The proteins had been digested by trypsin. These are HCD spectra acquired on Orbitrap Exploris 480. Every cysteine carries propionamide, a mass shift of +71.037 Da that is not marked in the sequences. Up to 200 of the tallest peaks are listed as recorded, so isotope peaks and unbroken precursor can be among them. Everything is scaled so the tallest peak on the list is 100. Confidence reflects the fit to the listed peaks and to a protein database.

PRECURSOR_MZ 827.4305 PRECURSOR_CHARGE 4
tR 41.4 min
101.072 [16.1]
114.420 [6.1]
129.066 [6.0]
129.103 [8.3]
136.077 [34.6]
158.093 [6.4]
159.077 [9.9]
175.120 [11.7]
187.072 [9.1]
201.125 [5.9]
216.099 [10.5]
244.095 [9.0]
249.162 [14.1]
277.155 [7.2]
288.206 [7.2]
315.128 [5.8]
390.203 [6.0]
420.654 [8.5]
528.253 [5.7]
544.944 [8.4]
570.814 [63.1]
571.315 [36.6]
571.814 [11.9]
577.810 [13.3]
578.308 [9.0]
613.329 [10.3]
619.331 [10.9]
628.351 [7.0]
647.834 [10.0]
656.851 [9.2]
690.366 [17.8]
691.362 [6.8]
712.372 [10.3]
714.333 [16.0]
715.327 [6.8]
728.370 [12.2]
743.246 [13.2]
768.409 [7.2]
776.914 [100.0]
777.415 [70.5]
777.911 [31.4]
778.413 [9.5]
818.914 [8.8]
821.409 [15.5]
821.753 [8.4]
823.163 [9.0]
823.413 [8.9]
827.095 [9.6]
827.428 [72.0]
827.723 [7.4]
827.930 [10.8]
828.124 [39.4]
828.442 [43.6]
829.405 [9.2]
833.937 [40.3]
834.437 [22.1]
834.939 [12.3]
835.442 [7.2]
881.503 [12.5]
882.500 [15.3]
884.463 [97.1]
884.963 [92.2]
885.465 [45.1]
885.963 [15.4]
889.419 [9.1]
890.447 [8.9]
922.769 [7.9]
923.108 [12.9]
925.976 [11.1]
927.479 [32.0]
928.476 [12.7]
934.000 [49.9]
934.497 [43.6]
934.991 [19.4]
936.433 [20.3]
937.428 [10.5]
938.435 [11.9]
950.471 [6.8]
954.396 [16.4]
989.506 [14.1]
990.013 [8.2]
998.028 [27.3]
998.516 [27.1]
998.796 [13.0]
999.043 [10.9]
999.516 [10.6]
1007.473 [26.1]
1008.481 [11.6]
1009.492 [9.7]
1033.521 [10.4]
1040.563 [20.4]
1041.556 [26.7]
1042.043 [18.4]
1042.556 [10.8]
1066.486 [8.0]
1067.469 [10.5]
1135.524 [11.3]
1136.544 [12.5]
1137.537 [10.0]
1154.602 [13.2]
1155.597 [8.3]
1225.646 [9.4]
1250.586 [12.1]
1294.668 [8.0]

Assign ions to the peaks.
{"175.120": "y1", "288.206": "y2", "570.814": "y9^2", "776.914": "y13^2", "833.937": "y14^2", "884.463": "y15^2", "934.000": "y16^2", "998.028": "y17^2", "1041.556": "y18^2", "277.155": "b2", "715.327": "b5", "927.479": "b7", "1040.563": "b8", "1154.602": "b9", "577.810": "b9^2", "1225.646": "b10", "613.329": "b10^2", "656.851": "b11^2", "158.093": "y1-NH3", "619.331": "y10-H2O^2", "768.409": "y13-NH3^2", "989.506": "y17-NH3^2", "1294.668": "b11-H2O", "647.834": "b11-H2O^2", "712.372": "b12-NH3^2", "249.162": "a2", "823.163": "prec-NH3^4", "159.077": "int AS", "201.125": "int VT", "216.099": "int SQ", "101.072": "immonium Q", "136.077": "immonium Y", "571.315": "y9^2 iso1", "571.814": "y9^2 iso2", "578.308": "b9^2 iso1", "777.415": "y13^2 iso1", "777.911": "y13^2 iso2", "778.413": "y13^2 iso3", "823.413": "prec-NH3^4 iso1", "834.437": "y14^2 iso1", "834.939": "y14^2 iso2", "835.442": "y14^2 iso3", "884.963": "y15^2 iso1", "885.465": "y15^2 iso2", "885.963": "y15^2 iso3", "928.476": "b7 iso1", "934.497": "y16^2 iso1", "934.991": "y16^2 iso2", "990.013": "y17-NH3^2 iso1", "1155.597": "b9 iso1"}

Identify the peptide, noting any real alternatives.
  IYWDHLVLNASQVTNPSIDPLREPMELR	firm

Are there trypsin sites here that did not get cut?
Yes, 1; the enzyme did not cut after R22.